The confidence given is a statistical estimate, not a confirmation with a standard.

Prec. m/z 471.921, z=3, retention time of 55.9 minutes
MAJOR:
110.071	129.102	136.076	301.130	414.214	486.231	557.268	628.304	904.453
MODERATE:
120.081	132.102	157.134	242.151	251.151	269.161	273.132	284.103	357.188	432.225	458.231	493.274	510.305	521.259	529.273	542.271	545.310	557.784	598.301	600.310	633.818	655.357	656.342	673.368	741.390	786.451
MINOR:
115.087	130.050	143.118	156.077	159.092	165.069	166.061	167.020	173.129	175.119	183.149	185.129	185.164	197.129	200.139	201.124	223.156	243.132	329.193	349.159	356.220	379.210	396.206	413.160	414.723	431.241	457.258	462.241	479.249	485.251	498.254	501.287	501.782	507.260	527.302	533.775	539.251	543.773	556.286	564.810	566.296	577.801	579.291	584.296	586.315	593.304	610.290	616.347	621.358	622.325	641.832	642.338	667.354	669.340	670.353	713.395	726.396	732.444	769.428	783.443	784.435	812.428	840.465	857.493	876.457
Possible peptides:
1. REAEAAIYHLQL (0.99)
Chemical formula: C63H100N18O19
Theoretical neutral mass: 1412.7412 Da
Bond coverage: 10 of 11
Protein: Pyruvate kinase PKM (PKM, P14618)
Precursor neutral mass: 1412.741 Da
Residues the ladder does not order: R1-E2
Peaks accounted for: 110.071 (immonium H), 557.268 (b5), 628.304 (b6), 486.231 (b4), 301.130 (internal YH), 414.214 (internal IYH), 136.076 (immonium Y), 904.453 (b8), 600.310 (a6), 132.102 (y1), 521.259 (b9++), 673.368 (y5), 157.134 (internal AI-CO), 251.151 (internal HL), 529.273 (a5), 741.390 (b7), 656.342 (y5-NH3), 357.188 (b3), 786.451 (y6), 493.274 (y4-NH3), 242.151 (y2-H2O), 542.271 (internal YHLQ), 273.132 (internal YH-CO), 510.305 (y4), 769.428 (y6-NH3), 577.801 (b10++), 527.302 (internal IYHL), 223.156 (internal HL-CO), 485.251 (internal AIYH), 642.338 (b11++ isotope), 641.832 (b11++), 713.395 (a7), 185.129 (internal AI), 610.290 (b6-H2O), 876.457 (a8), 857.493 (y7), 379.210 (internal HLQ), 243.132 (y2-NH3), 329.193 (a3), 840.465 (y7-NH3), 564.810 (y10++), 356.220 (y3-NH3)

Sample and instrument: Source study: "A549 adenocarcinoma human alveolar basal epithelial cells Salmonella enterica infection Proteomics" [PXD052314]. The study covers Escherichia coli and Homo sapiens. The sample: strain: A549; material: cells. No protease was added before measurement. Instrument: Orbitrap Exploris 480, HCD.